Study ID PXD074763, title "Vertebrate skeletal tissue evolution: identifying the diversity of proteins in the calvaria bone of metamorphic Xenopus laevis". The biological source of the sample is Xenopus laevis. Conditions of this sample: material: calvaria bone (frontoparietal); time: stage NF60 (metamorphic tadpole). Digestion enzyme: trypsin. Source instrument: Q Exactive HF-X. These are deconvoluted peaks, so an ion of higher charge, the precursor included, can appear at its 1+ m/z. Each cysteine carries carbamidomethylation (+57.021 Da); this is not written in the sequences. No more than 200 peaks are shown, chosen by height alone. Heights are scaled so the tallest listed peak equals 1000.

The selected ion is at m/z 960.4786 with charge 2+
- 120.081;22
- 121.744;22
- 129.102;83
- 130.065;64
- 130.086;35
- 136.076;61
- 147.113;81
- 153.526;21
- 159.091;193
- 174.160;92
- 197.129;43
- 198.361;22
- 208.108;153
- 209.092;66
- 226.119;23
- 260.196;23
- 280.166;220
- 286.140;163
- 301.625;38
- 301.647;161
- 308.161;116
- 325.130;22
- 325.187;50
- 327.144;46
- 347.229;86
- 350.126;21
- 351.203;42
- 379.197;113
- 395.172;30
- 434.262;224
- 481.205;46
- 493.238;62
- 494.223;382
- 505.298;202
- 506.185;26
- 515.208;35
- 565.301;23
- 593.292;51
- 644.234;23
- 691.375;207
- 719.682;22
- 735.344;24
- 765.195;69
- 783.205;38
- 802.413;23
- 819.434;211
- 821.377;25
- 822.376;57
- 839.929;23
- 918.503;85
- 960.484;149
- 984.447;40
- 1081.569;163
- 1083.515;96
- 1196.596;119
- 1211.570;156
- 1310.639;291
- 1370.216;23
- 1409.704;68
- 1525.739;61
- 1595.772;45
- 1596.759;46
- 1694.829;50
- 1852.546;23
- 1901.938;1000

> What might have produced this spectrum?
  QPVADVNDYVQWASSLK 0.99

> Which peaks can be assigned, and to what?
y1-18 129.102
y1-17 130.086
Imm-Y 136.076
y1 147.113
Imm-W 159.091
int(PV) 197.129
b2-18 208.108
b2-17 209.092
b2 226.119
y2 260.196
int(VAD) 286.140
b3-17 308.161
b3 325.187
y3 347.229
b4-17 379.197
y4 434.262
b5-18 493.238
b5-17 494.223
y5 505.298
b6-17 593.292
y6 691.375
y7-17 802.413
y7 819.434
b8-18 821.377
y8 918.503
parent^2 960.484
b9-18 984.447
y9 1081.569
b10-18 1083.515
y10 1196.596
b11-18 1211.570
y11 1310.639
y12 1409.704
y14 1595.772
y15 1694.829

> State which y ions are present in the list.
y1, y2, y3, y4, y5, y6, y7, y8, y9, y10, y11, y12, y14 and y15.